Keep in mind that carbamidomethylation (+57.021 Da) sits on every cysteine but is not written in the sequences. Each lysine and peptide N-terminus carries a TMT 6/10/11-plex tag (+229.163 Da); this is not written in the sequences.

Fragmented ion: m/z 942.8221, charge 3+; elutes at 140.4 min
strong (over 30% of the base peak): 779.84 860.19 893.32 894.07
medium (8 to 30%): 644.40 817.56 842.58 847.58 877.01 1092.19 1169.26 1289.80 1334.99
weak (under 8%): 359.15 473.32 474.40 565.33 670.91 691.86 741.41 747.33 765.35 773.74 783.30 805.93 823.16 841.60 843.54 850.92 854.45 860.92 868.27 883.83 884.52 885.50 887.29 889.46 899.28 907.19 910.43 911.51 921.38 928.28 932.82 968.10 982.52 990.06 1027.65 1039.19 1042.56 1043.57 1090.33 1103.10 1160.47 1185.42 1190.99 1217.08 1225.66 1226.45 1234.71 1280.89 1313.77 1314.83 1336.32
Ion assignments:
ion	m/z
y18 2+	1027.65
y19 2+	1092.19
y22 2+	1234.71
b4	644.40
b14 2+	877.01
b19 2+	1169.26
b19 3+	779.84
b21 2+	1289.80
b21 3+	860.19
b22 3+	893.32
b20 3+ or y22-H2O 3+	817.56
Suggested sequence: EVADEVTRPRPSGEEVLQDIQVM
Confidence: 0.99
Competing matches: nothing close
Formula: C117[13C]4H201N32[15N]O42S
Theoretical neutral mass: 2825.4432 Da
Mass error: +0.4 ppm
Intensity explained: 54%
Backbone bonds with an ion: 7 of 22
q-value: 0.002
Cleavage: one end was not made by the enzyme
Order not shown by the fragments: V2-D4, V6-E14, E15-D19, I20-Q21

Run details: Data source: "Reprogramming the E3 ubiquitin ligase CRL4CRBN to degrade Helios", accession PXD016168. The analysed material came from Homo sapiens. The sample: run type: fraction series; strain: Jurkat; material: cells; health: T-cell acute lymphoblastic leukemia cell line; time: 4 hours; tmt channels: vehicle (DMSO) x3, ALV1 1 µM, ALV2 1 µM; fraction: 22. The proteins had been digested by trypsin. Fragmentation was carried out by CID, with Orbitrap Fusion Lumos as the instrument. Low-resolution MS/MS; allow 0.5 m/z on fragment masses.